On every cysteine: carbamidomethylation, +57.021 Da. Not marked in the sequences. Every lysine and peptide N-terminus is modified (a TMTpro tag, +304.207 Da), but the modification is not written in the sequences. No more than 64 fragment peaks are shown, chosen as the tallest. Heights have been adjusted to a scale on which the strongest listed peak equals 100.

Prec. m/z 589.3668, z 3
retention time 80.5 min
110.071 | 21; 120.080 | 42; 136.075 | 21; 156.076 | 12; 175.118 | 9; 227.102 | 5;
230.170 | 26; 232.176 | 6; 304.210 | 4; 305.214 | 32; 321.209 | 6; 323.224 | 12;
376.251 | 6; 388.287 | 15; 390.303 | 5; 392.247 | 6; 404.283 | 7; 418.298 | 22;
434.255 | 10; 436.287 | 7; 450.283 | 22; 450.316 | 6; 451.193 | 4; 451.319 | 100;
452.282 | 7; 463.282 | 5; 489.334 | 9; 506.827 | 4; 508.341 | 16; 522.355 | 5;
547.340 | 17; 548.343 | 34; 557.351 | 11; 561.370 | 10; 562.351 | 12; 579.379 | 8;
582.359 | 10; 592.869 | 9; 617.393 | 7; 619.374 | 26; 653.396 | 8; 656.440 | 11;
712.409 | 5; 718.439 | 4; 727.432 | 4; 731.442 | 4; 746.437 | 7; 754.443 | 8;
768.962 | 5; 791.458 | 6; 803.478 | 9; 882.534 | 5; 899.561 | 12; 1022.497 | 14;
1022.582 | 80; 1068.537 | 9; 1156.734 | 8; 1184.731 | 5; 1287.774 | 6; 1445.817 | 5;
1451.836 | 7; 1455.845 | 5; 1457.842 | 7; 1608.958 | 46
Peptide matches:
  RIVPEITAMK: firm
Molecular formula: C67[13C]14H142N16[15N]4O20S
Matched intensity: 32%
Bonds covered: 5 of 9
Protein: DNA topoisomerase 2-beta (Top2b, Q64511)
Organism: Mus musculus
Neutral mass: 1765.079 Da
Residues whose order the peaks leave open: R1-E5
Peaks accounted for: intact tag = 305.214; b5++ = 450.283; y1 = 451.319; b6++ = 506.827; b7-H2O++ = 548.343; b7++ = 557.351; y2 = 582.359; b8++ = 592.869; y3 = 653.396; b3-NH3 = 656.440; y4 = 754.443; b5-NH3 = 882.534; b5 = 899.561; a8 = 1156.734; b8 = 1184.731; y9-H2O = 1287.774

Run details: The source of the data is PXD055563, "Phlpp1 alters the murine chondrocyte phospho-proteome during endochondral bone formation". The specimen is from Mus musculus. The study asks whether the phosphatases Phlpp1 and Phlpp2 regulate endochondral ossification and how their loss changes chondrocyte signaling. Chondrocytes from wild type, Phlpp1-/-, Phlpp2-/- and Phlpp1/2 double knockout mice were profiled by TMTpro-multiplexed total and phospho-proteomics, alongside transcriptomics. The sample: material: chondrocytes; extract: total protein (unenriched); fraction: 04. Proteolytic enzyme: trypsin. Which instrument? Orbitrap Fusion Lumos.